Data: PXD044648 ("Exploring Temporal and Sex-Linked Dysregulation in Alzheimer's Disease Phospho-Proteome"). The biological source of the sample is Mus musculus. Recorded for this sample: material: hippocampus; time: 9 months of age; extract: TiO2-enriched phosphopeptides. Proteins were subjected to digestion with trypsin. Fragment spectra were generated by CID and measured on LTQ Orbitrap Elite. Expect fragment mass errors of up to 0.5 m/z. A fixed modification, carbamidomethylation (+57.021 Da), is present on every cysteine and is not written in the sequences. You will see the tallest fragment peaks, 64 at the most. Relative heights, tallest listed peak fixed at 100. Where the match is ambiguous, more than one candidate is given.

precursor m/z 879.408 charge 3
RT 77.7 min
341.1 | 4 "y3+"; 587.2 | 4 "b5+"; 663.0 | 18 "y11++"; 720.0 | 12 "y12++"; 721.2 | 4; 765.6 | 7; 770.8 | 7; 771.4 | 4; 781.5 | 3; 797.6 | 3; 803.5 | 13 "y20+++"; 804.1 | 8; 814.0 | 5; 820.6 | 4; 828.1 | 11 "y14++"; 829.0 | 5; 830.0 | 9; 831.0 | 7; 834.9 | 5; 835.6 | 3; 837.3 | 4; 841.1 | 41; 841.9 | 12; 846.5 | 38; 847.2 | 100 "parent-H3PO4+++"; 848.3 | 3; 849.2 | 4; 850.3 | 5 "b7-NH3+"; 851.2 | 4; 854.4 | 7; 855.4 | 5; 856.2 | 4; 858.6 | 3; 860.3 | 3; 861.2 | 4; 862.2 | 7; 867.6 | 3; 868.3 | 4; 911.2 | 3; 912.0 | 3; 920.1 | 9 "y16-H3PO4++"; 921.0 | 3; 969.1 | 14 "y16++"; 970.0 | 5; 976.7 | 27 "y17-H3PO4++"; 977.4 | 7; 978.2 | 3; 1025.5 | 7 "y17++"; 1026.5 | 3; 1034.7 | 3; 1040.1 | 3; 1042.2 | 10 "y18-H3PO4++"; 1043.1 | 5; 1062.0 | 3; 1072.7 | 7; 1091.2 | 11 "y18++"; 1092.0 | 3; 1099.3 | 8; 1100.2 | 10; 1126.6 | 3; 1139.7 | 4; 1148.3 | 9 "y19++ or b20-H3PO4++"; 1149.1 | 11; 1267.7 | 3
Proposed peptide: LDLNMLS[Phospho]DSENPQHLELHEPPK
Conf.: 0.85
Close rivals: LDLNMLSDS[Phospho]ENPQHLELHEPPK, probability 0.10
Formula: C110H175N30O41PS | Share of listed intensity explained: 45% | Bonds covered: 8 of 21 | Protein: Protein piccolo (Pclo, Q9QYX7) | Location: 4516-4537 | Taxon: Mus musculus | Precursor neutral mass: 2635.202 Da | Order not fixed by the main ion series: L1-D2, L3-N4, S7-D8, S9-E10, P12-E19, P20-K22